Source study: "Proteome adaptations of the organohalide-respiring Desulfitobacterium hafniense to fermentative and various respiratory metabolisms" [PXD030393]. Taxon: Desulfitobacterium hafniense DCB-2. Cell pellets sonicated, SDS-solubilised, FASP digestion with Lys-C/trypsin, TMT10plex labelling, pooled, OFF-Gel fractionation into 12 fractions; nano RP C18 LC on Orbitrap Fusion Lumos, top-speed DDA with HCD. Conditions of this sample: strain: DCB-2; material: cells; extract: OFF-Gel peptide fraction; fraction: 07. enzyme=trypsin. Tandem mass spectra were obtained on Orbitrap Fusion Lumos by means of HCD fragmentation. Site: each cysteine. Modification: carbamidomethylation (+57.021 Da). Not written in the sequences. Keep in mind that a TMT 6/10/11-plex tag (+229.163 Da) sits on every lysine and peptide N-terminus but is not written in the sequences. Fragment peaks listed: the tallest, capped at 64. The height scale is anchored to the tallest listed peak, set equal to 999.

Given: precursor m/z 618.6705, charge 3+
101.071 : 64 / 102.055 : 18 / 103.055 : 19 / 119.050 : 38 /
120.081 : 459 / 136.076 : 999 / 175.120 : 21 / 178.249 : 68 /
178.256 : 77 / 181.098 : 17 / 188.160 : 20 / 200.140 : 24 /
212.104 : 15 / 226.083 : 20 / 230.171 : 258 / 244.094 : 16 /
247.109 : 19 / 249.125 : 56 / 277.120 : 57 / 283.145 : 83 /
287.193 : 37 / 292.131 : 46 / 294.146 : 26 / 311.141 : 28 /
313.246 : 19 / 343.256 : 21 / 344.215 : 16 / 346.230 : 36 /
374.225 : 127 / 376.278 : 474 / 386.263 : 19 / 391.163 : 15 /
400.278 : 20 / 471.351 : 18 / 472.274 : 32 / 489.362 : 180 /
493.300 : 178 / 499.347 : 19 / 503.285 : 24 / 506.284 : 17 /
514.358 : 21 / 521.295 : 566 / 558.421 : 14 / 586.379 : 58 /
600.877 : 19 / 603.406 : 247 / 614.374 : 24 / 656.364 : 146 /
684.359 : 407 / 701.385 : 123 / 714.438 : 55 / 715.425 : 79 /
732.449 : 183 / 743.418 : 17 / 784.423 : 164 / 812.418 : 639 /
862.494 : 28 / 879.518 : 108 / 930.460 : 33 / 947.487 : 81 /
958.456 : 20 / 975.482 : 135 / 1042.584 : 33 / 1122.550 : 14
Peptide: GSFYQYFENLK
Confidence: secure, 99%
Modified residues: only the fixed ones; Calculated monoisotopic mass: 1852.9765 Da; Precursor mass error: +7.1 ppm; Explained intensity: 89%; Backbone bonds with an ion: 10 of 10; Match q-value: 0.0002; From protein: Transcriptional regulator, TetR family (Dhaf_4675, B8FXS1); Taxon: Desulfitobacterium hafniense; Neutral mass: 1852.990 Da; Residues the ladder does not order: none
Peaks accounted for: immonium Q (101.07); immonium E (102.06); immonium F (120.08); immonium Y (136.08); int EN-H2O (226.08); intact tag (230.17); int EN (244.09); int FE-CO (249.13); int FE (277.12); int FY-CO (283.15); b1 (287.19); int YQ (292.13); int FY (311.14); a2 (346.23); b2 (374.23); y1 (376.28); int FEN (391.16); y2-H2O (471.35); y2 (489.36); a3 (493.30); b3-H2O (503.29); b3 (521.30); y3-NH3 (586.38); y3 (603.41); a4 (656.36); b4 (684.36); y4-H2O (714.44); y4-NH3 (715.43); y4 (732.45); a5 (784.42); b5 (812.42); y5-NH3 (862.49); y5 (879.52); a6 (947.49); b6-NH3 (958.46); b6 (975.48); y6 (1042.58); b7 (1122.55)